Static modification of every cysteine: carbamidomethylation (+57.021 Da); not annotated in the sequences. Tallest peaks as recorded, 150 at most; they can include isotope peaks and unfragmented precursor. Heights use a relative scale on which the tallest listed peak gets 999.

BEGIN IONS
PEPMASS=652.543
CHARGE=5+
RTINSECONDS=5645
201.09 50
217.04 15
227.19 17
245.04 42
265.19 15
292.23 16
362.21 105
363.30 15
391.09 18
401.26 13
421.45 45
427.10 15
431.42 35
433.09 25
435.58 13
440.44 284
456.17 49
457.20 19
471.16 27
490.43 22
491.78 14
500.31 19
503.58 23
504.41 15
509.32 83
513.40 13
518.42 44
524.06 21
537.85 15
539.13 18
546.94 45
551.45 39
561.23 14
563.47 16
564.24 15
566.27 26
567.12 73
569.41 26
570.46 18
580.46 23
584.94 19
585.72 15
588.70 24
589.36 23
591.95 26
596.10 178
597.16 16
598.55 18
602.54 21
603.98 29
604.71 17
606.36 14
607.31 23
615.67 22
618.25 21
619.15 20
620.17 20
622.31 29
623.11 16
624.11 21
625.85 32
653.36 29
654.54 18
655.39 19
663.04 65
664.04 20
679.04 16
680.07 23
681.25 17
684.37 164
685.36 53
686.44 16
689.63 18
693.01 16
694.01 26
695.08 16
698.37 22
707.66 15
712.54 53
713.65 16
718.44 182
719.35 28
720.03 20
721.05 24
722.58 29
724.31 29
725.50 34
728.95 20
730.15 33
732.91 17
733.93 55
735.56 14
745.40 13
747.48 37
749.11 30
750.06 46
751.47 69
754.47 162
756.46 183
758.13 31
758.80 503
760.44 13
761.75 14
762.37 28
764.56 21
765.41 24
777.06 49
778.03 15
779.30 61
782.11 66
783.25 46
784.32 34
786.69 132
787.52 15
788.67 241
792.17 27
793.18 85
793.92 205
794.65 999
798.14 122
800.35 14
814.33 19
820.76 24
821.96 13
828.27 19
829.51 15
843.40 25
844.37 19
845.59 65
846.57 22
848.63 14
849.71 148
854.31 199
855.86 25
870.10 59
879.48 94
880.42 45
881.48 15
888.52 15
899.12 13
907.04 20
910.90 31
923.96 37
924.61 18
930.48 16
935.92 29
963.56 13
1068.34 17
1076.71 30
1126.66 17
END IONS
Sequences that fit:
1. DLPKDDAKLKEWIIEREWNPEYKPFV	0.99
PTMs: none
Formula: C153H228N36O43
Calculated monoisotopic mass: 3257.6761 Da
Intensity explained: 18%
Bond coverage: 8 of 25
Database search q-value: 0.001
Organism: Schizosaccharomyces pombe
Order not fixed by the main ion series: D1-D5, A7-K8, L9-I13, I14-W18, P20-Y22, P24-V26
Fragment ions:
y3 +PFV 362.21
y4 +K 490.43
y7 +PEY 879.48
y7++ 440.44
y13++ 854.31
y18+++ 793.18
b5 569.41
b6 +D 684.37
b18+++ 756.46
a2 201.09
y3 isotope 363.30
b6 isotope 685.36
y7 isotope 880.42

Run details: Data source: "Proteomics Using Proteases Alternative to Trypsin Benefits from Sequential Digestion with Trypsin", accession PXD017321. Origin (species): Schizosaccharomyces pombe OY26. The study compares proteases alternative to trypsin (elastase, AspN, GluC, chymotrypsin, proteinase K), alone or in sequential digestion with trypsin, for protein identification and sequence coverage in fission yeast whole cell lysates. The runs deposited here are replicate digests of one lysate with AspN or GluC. Protease used: Asp-N. Instrument: LTQ Orbitrap Elite; fragmentation: CID. Fragments were measured at unit resolution, so match them within 0.5 m/z.